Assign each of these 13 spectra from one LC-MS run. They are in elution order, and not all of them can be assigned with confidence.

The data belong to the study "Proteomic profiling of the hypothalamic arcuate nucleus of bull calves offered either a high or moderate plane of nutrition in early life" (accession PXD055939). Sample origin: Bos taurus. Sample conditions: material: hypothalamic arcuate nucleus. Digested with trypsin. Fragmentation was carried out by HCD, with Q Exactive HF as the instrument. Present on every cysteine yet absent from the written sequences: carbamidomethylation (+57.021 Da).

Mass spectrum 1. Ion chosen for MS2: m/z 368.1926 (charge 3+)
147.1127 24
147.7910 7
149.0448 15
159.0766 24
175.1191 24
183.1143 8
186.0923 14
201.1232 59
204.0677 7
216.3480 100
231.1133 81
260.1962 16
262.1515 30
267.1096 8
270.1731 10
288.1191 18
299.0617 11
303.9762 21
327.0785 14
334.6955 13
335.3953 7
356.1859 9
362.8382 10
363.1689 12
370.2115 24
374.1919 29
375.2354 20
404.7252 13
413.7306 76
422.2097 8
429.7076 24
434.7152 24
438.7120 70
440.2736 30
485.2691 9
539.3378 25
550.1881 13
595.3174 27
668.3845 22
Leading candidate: EFSAEVHRK
Match confidence: 99%
Monoisotopic mass: 1101.5567 Da; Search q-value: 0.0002; Order taken from the database: E1-F2, H7-R8
Peak labels:
ion	m/z
y1	147.1127
y4++	270.1731
internal-SAE	288.1191
y5++	334.6955
y6++	370.2115
y7-H2O++	404.7252
y7++	413.7306
y3	440.2736
y4	539.3378
y5	668.3845

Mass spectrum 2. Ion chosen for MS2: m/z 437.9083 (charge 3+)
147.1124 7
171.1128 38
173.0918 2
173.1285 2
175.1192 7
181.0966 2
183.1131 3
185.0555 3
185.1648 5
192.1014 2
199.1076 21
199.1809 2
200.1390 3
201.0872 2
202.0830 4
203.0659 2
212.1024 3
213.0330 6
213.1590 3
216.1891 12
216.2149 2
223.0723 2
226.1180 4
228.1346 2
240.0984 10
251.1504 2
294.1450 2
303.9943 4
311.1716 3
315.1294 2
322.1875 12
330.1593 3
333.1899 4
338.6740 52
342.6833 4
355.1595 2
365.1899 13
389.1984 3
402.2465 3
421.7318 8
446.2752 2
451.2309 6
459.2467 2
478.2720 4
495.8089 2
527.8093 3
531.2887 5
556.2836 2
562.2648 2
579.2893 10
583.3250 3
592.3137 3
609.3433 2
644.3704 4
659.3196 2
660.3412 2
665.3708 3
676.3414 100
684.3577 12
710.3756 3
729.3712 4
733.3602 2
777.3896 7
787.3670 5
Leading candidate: EQVLLHQM[+15.9949]AVK
Match confidence: 90%
Monoisotopic mass: 1310.7017 Da; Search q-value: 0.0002; Protein match: Neural cell adhesion molecule L1 (L1CAM, A0A3Q1MLS9); Protein's organism: Bos taurus; Order taken from the database: E1-Q2, Q7-V10
Peak labels:
ion	m/z
y1	147.1124
b2-H2O	240.0984
y6-CH4SO++	333.1899
y6++	365.1899
y7++	421.7318
y8-CH4SO++	446.2752
y8++	478.2720
y9-CH4SO++	495.8089
y9++	527.8093
y10-NH3++	583.3250
y5	592.3137
y6-CH4SO	665.3708
y6	729.3712

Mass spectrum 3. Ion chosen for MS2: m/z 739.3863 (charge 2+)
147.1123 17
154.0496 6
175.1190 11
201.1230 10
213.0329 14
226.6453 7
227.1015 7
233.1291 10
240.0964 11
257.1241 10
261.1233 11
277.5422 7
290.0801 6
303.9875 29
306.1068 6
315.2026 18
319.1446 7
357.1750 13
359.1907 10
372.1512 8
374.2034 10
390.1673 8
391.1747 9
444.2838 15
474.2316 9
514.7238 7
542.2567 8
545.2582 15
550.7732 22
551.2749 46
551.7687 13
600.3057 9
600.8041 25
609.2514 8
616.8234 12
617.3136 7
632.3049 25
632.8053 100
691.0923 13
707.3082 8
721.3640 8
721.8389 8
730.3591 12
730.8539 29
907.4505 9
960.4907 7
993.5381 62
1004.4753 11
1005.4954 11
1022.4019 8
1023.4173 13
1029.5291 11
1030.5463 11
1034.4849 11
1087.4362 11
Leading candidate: VEQQPSHLDSPLK
Match confidence: 90%
Monoisotopic mass: 1476.7573 Da; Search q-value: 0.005; Protein match: Ankyrin 2 (ANK2, A0AAA9T728); Protein's organism: Bos taurus; Order taken from the database: V1-Q3, P5-D9, S10-L12
Peak labels:
ion	m/z
y1	147.1123
a2	201.1230
b3	357.1750
y4	444.2838
y9	993.5381
b9	1034.4849

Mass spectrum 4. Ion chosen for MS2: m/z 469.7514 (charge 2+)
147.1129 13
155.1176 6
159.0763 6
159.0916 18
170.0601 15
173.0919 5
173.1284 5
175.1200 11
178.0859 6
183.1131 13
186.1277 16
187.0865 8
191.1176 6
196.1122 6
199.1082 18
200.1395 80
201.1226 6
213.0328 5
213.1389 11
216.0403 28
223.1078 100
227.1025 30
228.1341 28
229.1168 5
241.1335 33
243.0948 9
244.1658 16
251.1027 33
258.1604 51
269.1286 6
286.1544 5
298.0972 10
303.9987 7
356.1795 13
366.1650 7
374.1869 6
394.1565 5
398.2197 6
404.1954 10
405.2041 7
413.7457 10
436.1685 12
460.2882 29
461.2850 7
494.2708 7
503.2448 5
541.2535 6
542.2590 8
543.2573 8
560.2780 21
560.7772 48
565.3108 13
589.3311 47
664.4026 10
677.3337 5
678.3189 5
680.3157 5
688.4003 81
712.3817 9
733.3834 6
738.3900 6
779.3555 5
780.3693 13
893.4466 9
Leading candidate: SYVESVVR
Match confidence: 99%
Monoisotopic mass: 937.4869 Da; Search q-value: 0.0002; Protein match: Tensin-1 (TNS1, Q9GLM4); Protein's organism: Bos taurus; Order taken from the database: S1-Y2, S5-V7
Peak labels:
ion	m/z
y1	175.1200
a2	223.1078
b2	251.1027
y4	460.2882
y5	589.3311
y6	688.4003

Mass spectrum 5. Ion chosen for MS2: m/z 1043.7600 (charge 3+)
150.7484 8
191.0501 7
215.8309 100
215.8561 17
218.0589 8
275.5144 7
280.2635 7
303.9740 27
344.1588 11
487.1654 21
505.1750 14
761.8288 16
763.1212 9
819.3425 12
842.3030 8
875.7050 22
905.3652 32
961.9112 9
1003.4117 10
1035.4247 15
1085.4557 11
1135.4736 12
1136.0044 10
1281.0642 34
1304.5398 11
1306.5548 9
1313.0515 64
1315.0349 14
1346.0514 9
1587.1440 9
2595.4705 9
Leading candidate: GTGCEPEETVM[+15.9949]IGDDCRDDVGGAQNAGM[+15.9949]R
Match confidence: 90%
Monoisotopic mass: 3128.2540 Da; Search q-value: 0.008; Protein match: Haloacid dehalogenase-like hydrolase domain-containing protein 2 (HDHD2, Q3ZCH9); Protein's organism: Bos taurus; Order taken from the database: G1-E5, P6-E8, T9-V10, G13-D14, C16-R29
Peak labels:
ion	m/z
b5-H2O	487.1654
b5	505.1750
y14++	761.8288
y15++	819.3425
b8-H2O	842.3030
y17++	905.3652
y18++	961.9112
y19++	1035.4247
y21++	1135.4736
y24-NH3++	1304.5398
y24++	1313.0515

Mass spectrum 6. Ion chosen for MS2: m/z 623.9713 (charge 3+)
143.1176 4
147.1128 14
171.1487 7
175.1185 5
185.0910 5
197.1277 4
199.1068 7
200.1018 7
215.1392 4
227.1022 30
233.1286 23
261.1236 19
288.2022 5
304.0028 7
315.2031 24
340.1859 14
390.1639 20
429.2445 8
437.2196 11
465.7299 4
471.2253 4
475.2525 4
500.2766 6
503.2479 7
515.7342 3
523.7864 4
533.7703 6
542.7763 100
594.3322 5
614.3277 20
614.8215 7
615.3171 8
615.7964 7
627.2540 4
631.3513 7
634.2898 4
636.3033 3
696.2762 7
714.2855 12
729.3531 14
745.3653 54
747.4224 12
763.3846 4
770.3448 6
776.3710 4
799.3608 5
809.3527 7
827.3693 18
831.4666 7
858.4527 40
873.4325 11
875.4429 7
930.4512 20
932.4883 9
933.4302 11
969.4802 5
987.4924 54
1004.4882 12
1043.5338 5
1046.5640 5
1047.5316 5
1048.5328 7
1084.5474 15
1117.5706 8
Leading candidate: HM[+15.9949]VGADSLIGPDTQVGEK
Match confidence: 90%
Monoisotopic mass: 1868.8938 Da; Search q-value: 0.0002; Protein match: Translation initiation factor eIF2B subunit gamma (EIF2B3, A5PJI7); Protein's organism: Bos taurus; Order taken from the database: H1-D6, D12-E17
Peak labels:
ion	m/z
y1	147.1128
y8++	437.2196
y9++	465.7299
b6	627.2540
b7-H2O	696.2762
b7	714.2855
y7	776.3710
b8-H2O	809.3527
b8	827.3693
y8	873.4325
y9	930.4512
y10	1043.5338
Likely co-fragmented peptide: YPEIMNANPAK (2+, m/z 624.31): b2 261.1236, y3 315.2031, b3 390.1639, y4 429.2445, b4 503.2479, y6 614.3277, b5 634.2898, y7 745.3653, y8 858.4527, y9 987.4924, y10 1084.5474

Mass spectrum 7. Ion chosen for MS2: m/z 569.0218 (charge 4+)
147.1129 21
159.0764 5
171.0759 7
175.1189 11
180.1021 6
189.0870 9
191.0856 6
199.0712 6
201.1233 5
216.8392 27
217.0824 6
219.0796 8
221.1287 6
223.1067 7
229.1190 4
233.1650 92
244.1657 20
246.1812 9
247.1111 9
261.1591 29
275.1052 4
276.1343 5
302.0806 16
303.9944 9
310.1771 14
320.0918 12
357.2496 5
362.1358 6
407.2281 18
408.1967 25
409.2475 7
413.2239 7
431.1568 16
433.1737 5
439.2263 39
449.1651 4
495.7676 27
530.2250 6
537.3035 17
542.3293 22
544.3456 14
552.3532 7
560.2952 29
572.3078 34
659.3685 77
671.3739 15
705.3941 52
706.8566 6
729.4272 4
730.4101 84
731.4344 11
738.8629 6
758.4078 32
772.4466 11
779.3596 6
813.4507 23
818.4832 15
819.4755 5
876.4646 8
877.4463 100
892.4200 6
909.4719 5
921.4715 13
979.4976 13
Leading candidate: ESFQEHTVDGENQIVFTHR
Match confidence: 90%
Monoisotopic mass: 2272.0509 Da; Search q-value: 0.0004; Protein match: Tenascin (TNC, F1MRZ6); Protein's organism: Bos taurus; Order taken from the database: E1-S2, F3-V8, D9-G10, E11-Q13, T17-H18
Peak labels:
ion	m/z
y1	175.1189
a2	189.0870
b2-H2O	199.0712
b2	217.0824
y3	413.2239
y11+++	439.2263
y4	560.2952
y9++	572.3078
y5	659.3685
y6	772.4466
Likely co-fragmented peptide: ESYSVYVYK (2+, m/z 569.28): y1 147.1129, y2 310.1771, y3 409.2475, y5 671.3739, y6 758.4078, y7 921.4715

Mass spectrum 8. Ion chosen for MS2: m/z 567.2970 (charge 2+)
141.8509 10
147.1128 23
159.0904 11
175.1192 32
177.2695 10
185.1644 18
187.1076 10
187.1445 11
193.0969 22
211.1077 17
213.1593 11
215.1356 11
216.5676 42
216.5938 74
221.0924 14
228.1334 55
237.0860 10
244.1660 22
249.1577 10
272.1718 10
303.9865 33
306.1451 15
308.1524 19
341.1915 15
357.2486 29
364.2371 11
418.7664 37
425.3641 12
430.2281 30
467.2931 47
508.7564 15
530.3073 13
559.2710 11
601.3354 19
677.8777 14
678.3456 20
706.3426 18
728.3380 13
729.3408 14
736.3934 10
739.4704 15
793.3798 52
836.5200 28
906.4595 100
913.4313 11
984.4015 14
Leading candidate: VQLSFEGPEK
Match confidence: 99%
Monoisotopic mass: 1132.5764 Da; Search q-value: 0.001; Protein match: IQ motif and Sec7 domain ArfGEF 1 (IQSEC1, A0AAA9TXB2); Protein's organism: Bos taurus; Order taken from the database: V1-Q2, G7-E9
Peak labels:
ion	m/z
y1	147.1128
b2-NH3	211.1077
b2	228.1334
y4	430.2281
y9-H2O++	508.7564
y5	559.2710
y6	706.3426
y7	793.3798
y8	906.4595

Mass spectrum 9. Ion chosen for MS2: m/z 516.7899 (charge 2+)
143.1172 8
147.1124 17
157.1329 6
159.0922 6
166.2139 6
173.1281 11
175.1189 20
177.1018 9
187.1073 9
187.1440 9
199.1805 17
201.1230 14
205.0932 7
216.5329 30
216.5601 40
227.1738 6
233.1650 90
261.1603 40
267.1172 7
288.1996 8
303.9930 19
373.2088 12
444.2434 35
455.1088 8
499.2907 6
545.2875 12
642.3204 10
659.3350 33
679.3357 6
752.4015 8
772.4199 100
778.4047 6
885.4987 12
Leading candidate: FLLNTPAEK
Match confidence: 99%
Monoisotopic mass: 1031.5651 Da; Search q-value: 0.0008; Protein match: Proenkephalin-B (PDYN, A0A3Q1MCT6); Protein's organism: Bos taurus; Order taken from the database: P6-E8
Peak labels:
ion	m/z
y1	147.1124
internal-LL-CO	199.1805
internal-LL	227.1738
a2	233.1650
b2	261.1603
y4	444.2434
y5	545.2875
y6	659.3350
y7	772.4199
y8	885.4987

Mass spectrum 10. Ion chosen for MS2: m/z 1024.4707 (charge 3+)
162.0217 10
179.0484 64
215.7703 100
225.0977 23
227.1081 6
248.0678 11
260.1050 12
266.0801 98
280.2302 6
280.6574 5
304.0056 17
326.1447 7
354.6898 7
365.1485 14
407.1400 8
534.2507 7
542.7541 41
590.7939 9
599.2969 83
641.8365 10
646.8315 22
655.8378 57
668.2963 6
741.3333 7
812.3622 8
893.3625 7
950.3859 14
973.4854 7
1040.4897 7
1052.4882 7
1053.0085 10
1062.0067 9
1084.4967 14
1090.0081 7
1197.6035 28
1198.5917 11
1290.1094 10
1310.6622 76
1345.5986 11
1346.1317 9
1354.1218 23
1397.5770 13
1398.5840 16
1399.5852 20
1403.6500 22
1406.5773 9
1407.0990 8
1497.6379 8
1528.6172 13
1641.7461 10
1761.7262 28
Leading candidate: SHTSEGTRLDIIPNSGGPGSSAGPNSTEVSC
Match confidence: 90%
Monoisotopic mass: 3070.3898 Da; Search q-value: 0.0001; Protein match: Protein NDRG1 (NDRG1, Q3SYX0); Protein's organism: Bos taurus; Order taken from the database: S1-H2, S4-D10, P13-G16, G17-A22, P24-E28
Peak labels:
ion	m/z
y1	179.0484
b2	225.0977
y2-H2O	248.0678
y2	266.0801
b3	326.1447
y3	365.1485
b10++	542.7541
b11++	599.2969
b12-H2O++	646.8315
b12++	655.8378
y8	893.3625
y9	950.3859
b22-NH3++	1053.0085
b10	1084.4967
b23++	1090.0081
b12	1310.6622
b28-NH3++	1345.5986
b28++	1354.1218
b29++	1403.6500
y15	1406.5773
y19	1761.7262

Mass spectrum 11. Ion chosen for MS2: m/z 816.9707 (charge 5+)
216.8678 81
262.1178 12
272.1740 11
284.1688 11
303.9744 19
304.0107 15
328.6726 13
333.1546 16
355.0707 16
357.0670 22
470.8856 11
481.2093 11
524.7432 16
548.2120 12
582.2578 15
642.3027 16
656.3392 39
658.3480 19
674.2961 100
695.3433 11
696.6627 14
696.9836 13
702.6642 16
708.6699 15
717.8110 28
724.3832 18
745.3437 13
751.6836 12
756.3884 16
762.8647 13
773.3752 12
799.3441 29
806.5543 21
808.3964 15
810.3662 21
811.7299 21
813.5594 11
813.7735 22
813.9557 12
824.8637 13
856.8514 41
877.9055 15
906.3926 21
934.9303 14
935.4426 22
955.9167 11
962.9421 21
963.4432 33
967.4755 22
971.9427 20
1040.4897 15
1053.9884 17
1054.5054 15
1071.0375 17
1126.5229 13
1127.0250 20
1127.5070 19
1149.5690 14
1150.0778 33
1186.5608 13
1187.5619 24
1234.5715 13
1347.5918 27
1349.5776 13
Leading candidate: QSPDHPTVGAGMLHITENGPTEVDYSPSDM[+15.9949]QDSSLSHK
Match confidence: 90%
Monoisotopic mass: 4079.8113 Da; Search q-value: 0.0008; Protein match: Microtubule associated protein 1B (MAP1B, A0A3Q1MTY6); Protein's organism: Bos taurus; Order taken from the database: Q1-G19, P20-E22, P27-S28, M30-Q31, S33-S36, H37-K38
Peak labels:
ion	m/z
y2	284.1688
y9++	524.7432
b5-NH3	548.2120
y10++	582.2578
y6	658.3480
y12++	674.2961
y13++	717.8110
b15-NH3++	762.8647
y7	773.3752
y14++	799.3441
parent-NH3^5	813.5594
y15++	856.8514
b17-NH3++	877.9055
y16++	906.3926
b18-NH3++	934.9303
b19-H2O++	962.9421
b19-NH3++	963.4432
b19++	971.9427
b22-H2O++	1126.5229
b22-NH3++	1127.0250
y12	1347.5918

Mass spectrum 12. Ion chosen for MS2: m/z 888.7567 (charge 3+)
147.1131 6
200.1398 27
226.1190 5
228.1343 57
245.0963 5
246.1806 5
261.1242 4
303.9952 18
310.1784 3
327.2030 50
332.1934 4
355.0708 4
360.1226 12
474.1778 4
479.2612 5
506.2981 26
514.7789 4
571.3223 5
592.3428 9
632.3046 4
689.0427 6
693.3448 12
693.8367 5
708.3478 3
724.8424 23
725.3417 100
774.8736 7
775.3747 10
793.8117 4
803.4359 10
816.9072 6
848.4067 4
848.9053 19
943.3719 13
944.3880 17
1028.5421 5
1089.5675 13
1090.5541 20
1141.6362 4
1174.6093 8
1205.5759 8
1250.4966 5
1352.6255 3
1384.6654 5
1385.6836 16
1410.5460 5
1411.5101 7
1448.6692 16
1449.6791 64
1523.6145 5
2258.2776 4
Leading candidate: LEHVLPNPQLLCCDNTQNDANAK
Match confidence: 90%
Monoisotopic mass: 2663.2432 Da; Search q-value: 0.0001; Protein match: SH3-containing GRB2-like protein 3-interacting protein 1 (SGIP1, A0AAA9TPM3); Protein's organism: Bos taurus; Order taken from the database: L1-V4, P6-N7, P8-Q9, C13-Q17, N18-A20, N21-A22
Peak labels:
ion	m/z
y1	147.1131
y2-H2O	200.1398
y3	332.1934
b4	479.2612
b9++	514.7789
b10++	571.3223
b5	592.3428
y6	632.3046
b7	803.4359
b9	1028.5421
b10	1141.6362
y11	1250.4966
y12	1410.5460
y13	1523.6145

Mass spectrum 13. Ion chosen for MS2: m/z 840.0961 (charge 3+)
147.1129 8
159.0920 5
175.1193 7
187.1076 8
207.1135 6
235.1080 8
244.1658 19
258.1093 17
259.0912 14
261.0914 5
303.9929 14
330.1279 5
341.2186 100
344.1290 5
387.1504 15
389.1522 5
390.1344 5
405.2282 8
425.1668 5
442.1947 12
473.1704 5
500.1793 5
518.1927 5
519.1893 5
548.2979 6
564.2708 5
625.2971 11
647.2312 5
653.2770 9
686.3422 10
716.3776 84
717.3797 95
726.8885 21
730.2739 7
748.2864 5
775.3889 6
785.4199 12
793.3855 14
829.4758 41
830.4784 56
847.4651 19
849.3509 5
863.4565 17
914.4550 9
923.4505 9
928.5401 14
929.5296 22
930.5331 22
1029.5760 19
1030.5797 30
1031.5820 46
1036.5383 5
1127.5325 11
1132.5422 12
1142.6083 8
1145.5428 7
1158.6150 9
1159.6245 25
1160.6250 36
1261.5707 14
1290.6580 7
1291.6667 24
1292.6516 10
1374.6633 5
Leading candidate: QQEPAAPAPPEDVDLLGLEGSAVSK
Match confidence: 60%
Peak labels:
ion	m/z
y1	147.1129
y6	548.2979
b6	625.2971
b8	793.3855
y9	847.4651
y17++	863.4565